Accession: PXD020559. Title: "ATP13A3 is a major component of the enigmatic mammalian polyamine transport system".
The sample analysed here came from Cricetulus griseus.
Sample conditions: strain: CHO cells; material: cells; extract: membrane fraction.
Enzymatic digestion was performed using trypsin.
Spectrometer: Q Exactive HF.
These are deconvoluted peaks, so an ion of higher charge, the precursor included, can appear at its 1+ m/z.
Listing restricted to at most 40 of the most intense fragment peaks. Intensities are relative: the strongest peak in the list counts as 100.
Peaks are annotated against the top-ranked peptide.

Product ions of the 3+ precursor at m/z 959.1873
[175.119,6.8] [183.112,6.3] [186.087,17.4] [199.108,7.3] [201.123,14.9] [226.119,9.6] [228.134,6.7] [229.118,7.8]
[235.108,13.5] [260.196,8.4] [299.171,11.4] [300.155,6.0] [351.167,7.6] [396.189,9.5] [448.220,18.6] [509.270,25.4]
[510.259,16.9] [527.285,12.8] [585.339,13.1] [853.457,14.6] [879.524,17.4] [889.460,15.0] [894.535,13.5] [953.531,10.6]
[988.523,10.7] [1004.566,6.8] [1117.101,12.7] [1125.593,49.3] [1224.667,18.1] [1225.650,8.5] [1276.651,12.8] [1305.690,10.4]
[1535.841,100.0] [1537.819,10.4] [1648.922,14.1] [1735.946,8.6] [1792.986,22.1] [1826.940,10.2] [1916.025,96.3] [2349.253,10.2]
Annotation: {"1535.841": "y14", "1125.593": "y10", "509.270": "b5-H2O", "1792.986": "y17", "1224.667": "y11", "186.087": "internal AN", "510.259": "b5-NH3", "889.460": "y8", "201.123": "a2", "1648.922": "y15", "527.285": "b5", "1117.101": "y21-NH3++", "299.171": "internal ANL", "988.523": "y9", "953.531": "y18++", "2349.253": "y22", "396.189": "b4-H2O", "1735.946": "y16", "260.196": "y2", "229.118": "b2", "199.108": "internal PT", "228.134": "internal NL", "300.155": "b3"}
Ranking:
1) EVANLVQDTLGSLPTIVHVDDSLQAIK (prob. 0.99)
Molecular formula: C126H211N33O43
Calculated monoisotopic mass: 2874.5339 Da
Explained intensity: 60%
Bonds covered: 13 of 26
Order taken from the database: E1-V2, N4-L5, V6-T9, P14-I16, D20-A25, I26-K27